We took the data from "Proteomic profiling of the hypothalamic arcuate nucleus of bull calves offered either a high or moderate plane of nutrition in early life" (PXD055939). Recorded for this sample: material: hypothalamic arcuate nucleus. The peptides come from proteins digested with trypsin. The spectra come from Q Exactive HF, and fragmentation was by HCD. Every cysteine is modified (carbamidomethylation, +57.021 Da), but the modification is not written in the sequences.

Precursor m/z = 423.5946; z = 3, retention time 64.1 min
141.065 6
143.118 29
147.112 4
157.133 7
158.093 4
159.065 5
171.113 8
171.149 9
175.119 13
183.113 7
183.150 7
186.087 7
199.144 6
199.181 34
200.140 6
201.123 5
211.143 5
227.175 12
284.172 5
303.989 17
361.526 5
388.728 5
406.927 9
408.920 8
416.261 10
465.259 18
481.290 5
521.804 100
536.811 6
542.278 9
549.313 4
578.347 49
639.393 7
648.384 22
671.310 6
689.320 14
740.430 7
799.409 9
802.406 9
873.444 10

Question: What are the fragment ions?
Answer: 175.119 = y1, 416.261 = y3, 465.259 = y7 2+, 521.804 = y8 2+, 578.347 = y9 2+, 227.175 = b2, 158.093 = y1-NH3, 799.409 = y6-NH3, 199.181 = a2

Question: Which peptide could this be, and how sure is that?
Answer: LLLLREDLQR (prob. 0.99)